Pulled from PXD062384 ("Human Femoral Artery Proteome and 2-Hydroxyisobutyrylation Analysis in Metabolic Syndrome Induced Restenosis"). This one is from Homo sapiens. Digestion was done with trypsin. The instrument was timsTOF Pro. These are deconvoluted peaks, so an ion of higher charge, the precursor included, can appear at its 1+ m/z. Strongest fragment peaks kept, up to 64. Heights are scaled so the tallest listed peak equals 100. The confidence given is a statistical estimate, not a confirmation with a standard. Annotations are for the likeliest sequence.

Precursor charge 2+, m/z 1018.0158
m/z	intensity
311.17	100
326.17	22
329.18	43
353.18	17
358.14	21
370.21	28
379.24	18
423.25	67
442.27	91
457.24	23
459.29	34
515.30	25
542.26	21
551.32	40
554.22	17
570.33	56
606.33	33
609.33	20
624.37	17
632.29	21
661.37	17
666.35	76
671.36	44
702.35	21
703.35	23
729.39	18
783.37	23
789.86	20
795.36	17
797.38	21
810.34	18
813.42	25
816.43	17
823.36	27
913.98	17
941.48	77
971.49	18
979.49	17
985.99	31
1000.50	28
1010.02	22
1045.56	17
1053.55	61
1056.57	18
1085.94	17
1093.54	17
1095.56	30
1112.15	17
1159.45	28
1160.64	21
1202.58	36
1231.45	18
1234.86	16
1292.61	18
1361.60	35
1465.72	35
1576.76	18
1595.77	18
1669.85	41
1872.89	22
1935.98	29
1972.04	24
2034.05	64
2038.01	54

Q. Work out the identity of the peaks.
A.
y3 423.25
y4 551.32
y5 666.35
y6 813.42
y7 941.48
y11 1465.72
y12 2+ 797.38
b3 329.18
b4 442.27
b5 570.33
b6 671.36
y12-NH3 1576.76
b3-H2O 311.17
b7-H2O 816.43
b13-NH3 1595.77
int. QLQ 370.21
int. SQLQ 457.24
int. FDQY 554.22

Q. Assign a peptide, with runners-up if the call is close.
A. LSQLQTYM(+15.99)IQFDQYIK, probability 0.99

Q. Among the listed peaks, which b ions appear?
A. b3, b4, b5 and b6.

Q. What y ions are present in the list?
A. y3, y4, y5, y6, y7, y11 and y12.

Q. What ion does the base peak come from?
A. m/z: 311.17 | Ion: b3-H2O | Description: the first 3 residues (LSQ), charge 1+ after loss of water

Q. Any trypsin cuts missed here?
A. The peptide contains none.